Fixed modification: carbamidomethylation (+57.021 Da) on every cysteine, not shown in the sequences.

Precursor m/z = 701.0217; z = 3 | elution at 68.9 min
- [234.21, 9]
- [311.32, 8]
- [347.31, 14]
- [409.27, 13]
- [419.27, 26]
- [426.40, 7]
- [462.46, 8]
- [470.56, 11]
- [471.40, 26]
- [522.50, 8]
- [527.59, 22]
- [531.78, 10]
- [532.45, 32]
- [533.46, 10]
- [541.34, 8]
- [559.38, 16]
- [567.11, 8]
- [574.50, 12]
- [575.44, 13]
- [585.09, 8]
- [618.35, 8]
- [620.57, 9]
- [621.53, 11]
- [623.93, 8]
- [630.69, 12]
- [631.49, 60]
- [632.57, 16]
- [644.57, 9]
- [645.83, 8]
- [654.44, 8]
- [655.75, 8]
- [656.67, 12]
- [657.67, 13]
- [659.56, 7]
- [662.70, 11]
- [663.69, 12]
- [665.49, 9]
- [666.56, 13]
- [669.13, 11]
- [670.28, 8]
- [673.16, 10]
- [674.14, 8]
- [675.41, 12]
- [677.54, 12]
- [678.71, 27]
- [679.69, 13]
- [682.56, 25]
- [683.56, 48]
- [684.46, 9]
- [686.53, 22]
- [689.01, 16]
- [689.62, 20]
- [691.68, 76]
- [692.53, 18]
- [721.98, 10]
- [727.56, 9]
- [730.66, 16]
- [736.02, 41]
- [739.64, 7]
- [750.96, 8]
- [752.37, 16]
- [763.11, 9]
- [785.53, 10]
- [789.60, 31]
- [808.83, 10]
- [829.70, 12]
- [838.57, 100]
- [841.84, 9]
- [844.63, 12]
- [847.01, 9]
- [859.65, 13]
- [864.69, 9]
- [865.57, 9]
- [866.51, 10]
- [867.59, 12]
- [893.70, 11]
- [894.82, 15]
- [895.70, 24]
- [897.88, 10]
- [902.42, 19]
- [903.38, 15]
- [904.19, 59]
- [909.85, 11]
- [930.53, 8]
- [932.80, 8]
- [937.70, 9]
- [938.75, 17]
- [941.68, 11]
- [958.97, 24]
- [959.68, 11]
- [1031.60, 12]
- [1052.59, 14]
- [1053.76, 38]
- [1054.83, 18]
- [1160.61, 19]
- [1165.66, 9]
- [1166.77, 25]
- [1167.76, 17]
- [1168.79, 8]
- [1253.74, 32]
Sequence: YMNDEK[Label:13C(6)15N(2)]IEEPNVVLPHR[Label:13C(6)15N(4)] (confidence 99%)
Molecular formula: C79[13C]12H143N19[15N]6O29S | Explained intensity: 30% | Bonds covered: 12 of 16 | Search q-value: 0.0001 | Neutral mass: 2100.043 Da
Interpreted peaks: 409.27 = b3+; 419.27 = y3+; 462.46 = y8-H2O++; 471.40 = y8++; 532.45 = y4+; 533.46 = y4+ isotope; 631.49 = y5+; 632.57 = y5+ isotope; 677.54 = b11-H2O++; 686.53 = b11++; 730.66 = y6+; 736.02 = b12++; 785.53 = b13++; 789.60 = y13++; 844.63 = y7+; 847.01 = y14++; 902.42 = b7+; 904.19 = y15++; 941.68 = y8+; 958.97 = b16++; 1031.60 = b8+; 1160.61 = b9+

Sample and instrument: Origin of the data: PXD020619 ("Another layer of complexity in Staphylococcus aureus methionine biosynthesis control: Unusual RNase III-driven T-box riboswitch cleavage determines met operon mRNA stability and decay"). The biological material was derived from Staphylococcus aureus subsp. aureus str. Newman. Digestion of the proteins employed trypsin. Fragmentation method: CID. Expect fragment mass errors of up to 0.5 m/z.